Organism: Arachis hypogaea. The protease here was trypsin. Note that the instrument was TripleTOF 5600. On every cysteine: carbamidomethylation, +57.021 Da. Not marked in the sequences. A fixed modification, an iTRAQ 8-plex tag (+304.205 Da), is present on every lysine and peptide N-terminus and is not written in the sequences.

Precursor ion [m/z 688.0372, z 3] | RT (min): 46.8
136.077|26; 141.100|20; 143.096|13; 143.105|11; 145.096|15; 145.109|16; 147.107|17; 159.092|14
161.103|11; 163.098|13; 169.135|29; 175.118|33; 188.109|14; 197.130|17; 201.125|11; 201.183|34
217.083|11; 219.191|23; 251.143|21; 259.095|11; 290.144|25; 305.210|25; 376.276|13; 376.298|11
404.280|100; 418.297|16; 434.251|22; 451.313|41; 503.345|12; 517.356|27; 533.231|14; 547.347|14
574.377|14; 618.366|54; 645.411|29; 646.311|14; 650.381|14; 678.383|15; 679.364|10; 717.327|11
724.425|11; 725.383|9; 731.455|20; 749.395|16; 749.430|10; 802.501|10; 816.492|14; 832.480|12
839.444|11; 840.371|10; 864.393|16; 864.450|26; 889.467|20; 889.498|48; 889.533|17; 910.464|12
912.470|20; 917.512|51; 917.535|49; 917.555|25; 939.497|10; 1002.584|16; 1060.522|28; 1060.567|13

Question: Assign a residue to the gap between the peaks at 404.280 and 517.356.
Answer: The gap equals 113.076 and corresponds to leucine or isoleucine (L/I), which has a residue mass of 113.084.

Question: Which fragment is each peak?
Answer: 404.280 = b1, 889.498 = b6, 175.118 = y1, 645.411 = b4, 1060.522 = y9, 517.356 = b2, 290.144 = y2, 305.210 = cleaved tag, 1002.584 = b7, 574.377 = b3, 646.311 = y5, 533.231 = y4

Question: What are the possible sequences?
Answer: VLGAEDLPVFALQDDR, probability 99%

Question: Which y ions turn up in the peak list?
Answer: y1, y2, y4, y5 and y9.

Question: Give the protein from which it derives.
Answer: K Homology domain-containing protein (Ahy_A06g027533, A0A445CP08), residues 230 to 245 (shared; other genes: 1).

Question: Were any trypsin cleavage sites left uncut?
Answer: None.

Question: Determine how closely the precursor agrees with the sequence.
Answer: The m/z should be 688.0423 in theory, so the error is -7.3 ppm.